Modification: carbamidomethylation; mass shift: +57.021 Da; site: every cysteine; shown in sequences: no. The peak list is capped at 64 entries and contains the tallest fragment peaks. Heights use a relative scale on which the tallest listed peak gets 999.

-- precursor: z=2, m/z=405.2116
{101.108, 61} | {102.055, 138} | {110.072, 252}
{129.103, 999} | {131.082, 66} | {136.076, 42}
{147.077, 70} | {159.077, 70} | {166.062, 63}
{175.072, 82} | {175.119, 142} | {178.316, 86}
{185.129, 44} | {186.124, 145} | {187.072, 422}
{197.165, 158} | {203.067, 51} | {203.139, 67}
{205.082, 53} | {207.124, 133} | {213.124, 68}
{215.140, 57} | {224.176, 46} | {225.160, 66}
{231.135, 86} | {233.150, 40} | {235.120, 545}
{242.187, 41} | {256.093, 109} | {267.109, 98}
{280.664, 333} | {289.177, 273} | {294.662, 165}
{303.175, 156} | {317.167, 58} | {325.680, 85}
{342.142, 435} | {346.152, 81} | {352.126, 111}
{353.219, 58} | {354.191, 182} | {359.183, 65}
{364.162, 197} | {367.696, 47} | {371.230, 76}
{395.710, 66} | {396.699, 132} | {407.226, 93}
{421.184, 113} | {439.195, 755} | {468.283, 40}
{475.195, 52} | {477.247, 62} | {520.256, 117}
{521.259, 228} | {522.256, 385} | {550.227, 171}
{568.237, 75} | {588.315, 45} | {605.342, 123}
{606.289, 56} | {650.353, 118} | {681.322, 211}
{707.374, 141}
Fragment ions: 205.08 [y2 +EG], 342.14 [y3 +H], 439.20 [y4 +P], 568.24 [y5 +E], 681.32 [y6 +L], 242.19 [b2 +KL], 371.23 [b3 +E], 468.28 [b4 +P], 605.34 [b5 +H], 303.18 [b5++], 367.70 [b6++ +E], 187.07 [y2-H2O], 421.18 [y4-H2O], 550.23 [y5-H2O], 224.18 [b2-H2O], 225.16 [b2-NH3], 353.22 [b3-H2O], 588.32 [b5-NH3], 294.66 [b5-NH3++], 359.18 [b6-NH3++], 101.11 [a1], 396.70 [p-NH3++], 346.15 [int(EPH-H2O)], 364.16 [int(EPH)], 477.25 [int(LEPH)], 102.06 [immonium E], 110.07 [immonium H]
Peptide matches:
#1 KLEPHEG | 0.99
Modified residues: none | Formula: C35H56N10O12 | Backbone bonds with an ion: 6 of 6 | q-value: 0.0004 | Neutral mass: 808.409 Da | Order not shown by the fragments: none

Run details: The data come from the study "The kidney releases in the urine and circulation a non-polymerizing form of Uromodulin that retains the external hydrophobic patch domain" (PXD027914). organism=Homo sapiens. Conditions of this sample: method: Orbitrap Fusion Lumos, chymotrypsin digest, EThcD. Protease: chymotrypsin. The spectra were recorded with HCD fragmentation.